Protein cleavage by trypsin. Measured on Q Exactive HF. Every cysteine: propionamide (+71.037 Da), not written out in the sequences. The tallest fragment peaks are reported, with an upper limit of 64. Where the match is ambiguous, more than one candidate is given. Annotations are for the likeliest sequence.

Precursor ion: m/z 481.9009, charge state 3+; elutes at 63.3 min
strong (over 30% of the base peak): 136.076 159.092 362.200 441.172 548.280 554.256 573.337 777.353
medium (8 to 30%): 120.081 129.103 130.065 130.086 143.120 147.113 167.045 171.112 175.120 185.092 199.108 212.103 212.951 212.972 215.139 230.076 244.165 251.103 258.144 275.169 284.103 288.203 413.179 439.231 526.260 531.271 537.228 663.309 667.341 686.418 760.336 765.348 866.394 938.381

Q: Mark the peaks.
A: 147.113 -> y1 +K, 275.169 -> y2 +Q, 362.200 -> y3 +S, 548.280 -> y4 +W, 663.309 -> y5 +D, 777.353 -> y6 +N, 441.172 -> b4, 554.256 -> b5 +L, 667.341 -> b6 +L, 129.103 -> y1-18, 130.086 -> y1-17, 258.144 -> y2-17, 537.228 -> b5-17, 185.092 -> a2, 413.179 -> a4, 526.260 -> a5, 212.103 -> int PN, 230.076 -> int ND, 439.231 -> int PNNL, 159.092 -> immonium W

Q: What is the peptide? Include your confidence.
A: DPNNLLNDWSQK, confident

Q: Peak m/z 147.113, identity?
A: The m/z 147.113 peak is y1, meaning the last residue (K), charge 1+.